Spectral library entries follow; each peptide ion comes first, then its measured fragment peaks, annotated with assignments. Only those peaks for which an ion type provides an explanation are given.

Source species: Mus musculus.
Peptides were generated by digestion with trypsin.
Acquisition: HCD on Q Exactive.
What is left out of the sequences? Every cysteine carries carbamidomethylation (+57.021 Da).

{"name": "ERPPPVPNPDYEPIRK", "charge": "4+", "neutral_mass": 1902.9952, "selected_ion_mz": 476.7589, "mzs": [136.076, 147.113, 184.109, 185.093, 192.105, 197.130, 212.103, 213.088, 231.628, 240.632, 254.161, 257.180, 265.120, 268.141, 269.124, 286.152, 286.185, 289.159, 293.113, 303.214, 312.694, 365.195, 366.179, 367.248, 376.152, 383.205, 403.236, 410.217, 416.300, 424.185, 480.258, 500.264, 500.768, 505.195, 509.273, 513.352, 557.781, 566.296, 587.250, 605.815, 606.310, 614.821, 642.395, 648.384, 676.380, 805.458, 920.487, 1017.538, 1131.581], "intensities": [14, 9, 14, 6, 6, 2, 62, 18, 6, 69, 2, 10, 2, 8, 16, 27, 2, 23, 2, 2, 2, 18, 3, 2, 6, 100, 5, 9, 3, 6, 7, 2, 2, 6, 47, 55, 3, 6, 6, 5, 6, 30, 12, 44, 43, 42, 20, 79, 2], "assignment": ["Imm-Y", "y1", "int PN-CO", "int PD-CO", "b3²⁺", "int PV", "int PN", "int PD", "b4-H2O²⁺", "b4²⁺", "int RP", "y4²⁺", "int YE-CO", "b2-H2O", "b2-NH3", "b2", "y2-NH3", "b5²⁺", "int YE", "y2", "y5-H2O²⁺", "b3-H2O", "b3-NH3", "int PIR", "int PDY", "b3", "y6²⁺", "y10³⁺", "y3", "int PNPD", "b4", "y8-H2O²⁺", "y8-H2O²⁺ iso1", "int PDYE", "y8²⁺", "y4", "y9-NH3²⁺", "y9²⁺", "int PNPDY", "y10-H2O²⁺", "y10-NH3²⁺", "y10²⁺", "y5", "a6", "b6", "y6", "y7", "y8", "y9"]}
Assignment confidence: 99%

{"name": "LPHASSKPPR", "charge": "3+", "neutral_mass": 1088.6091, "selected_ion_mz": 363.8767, "mzs": [84.082, 86.097, 110.072, 112.087, 175.119, 183.150, 185.117, 211.145, 272.174, 293.830, 306.156, 326.184, 326.517, 351.215, 369.226, 371.715, 383.168, 431.240, 440.245, 488.768, 671.390, 742.421], "intensities": [100, 98, 96, 3, 34, 4, 28, 4, 22, 11, 5, 23, 24, 4, 71, 12, 3, 5, 36, 19, 23, 31], "assignment": ["Imm-K-NH3", "Imm-L/I", "Imm-H", "Imm-R-NH3", "y1", "a2", "y3²⁺", "b2", "y2", "y8³⁺", "int PHA", "y9³⁺", "y9³⁺ iso1", "y3-H2O", "y3", "y7²⁺", "int HASS", "y8-H2O²⁺", "y8²⁺", "y9²⁺", "y6", "y7"]}
Assignment confidence: 90%

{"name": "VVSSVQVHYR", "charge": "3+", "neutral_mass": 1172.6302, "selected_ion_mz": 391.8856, "mzs": [84.045, 101.072, 110.072, 136.076, 158.092, 171.150, 175.119, 199.144, 256.130, 274.139, 286.177, 315.165, 321.156, 338.183, 343.176, 355.199, 401.225, 402.200, 444.740, 458.214, 475.242, 488.254, 574.311, 685.343, 702.369, 801.436, 888.475, 975.500], "intensities": [17, 19, 13, 93, 5, 100, 29, 26, 25, 5, 7, 4, 5, 24, 18, 3, 11, 6, 7, 9, 46, 15, 54, 14, 58, 18, 9, 6], "assignment": ["Imm-Q-NH3", "Imm-Q", "Imm-H", "Imm-Y", "y1-NH3", "a2", "y1", "b2", "int VSS-H2O", "int VSS", "b3", "int SVQ", "y2-NH3", "y2", "y5-NH3²⁺", "b4-H2O", "y6²⁺", "int SSVQ", "y7²⁺", "y3-NH3", "y3", "y8²⁺", "y4", "y5-NH3", "y5", "y6", "y7", "y8"]}
Assignment confidence: 99%

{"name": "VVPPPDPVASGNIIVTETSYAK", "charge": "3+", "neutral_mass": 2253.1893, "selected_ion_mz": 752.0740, "mzs": [171.149, 199.145, 200.140, 218.150, 310.140, 381.212, 407.191, 468.247, 506.270, 569.293, 603.314, 698.343, 799.381, 898.450, 980.014, 1011.539, 1028.524, 1130.598], "intensities": [11, 5, 5, 6, 8, 5, 31, 9, 5, 26, 30, 37, 76, 100, 7, 74, 8, 10], "assignment": ["a2", "b2", "y2-H2O", "y2", "int PPD", "y3", "int PPPD", "y4", "y9²⁺", "y5", "int PPPDPV", "y6", "y7", "y8", "y19²⁺", "y9", "y20²⁺", "b12"]}
Assignment confidence: 99%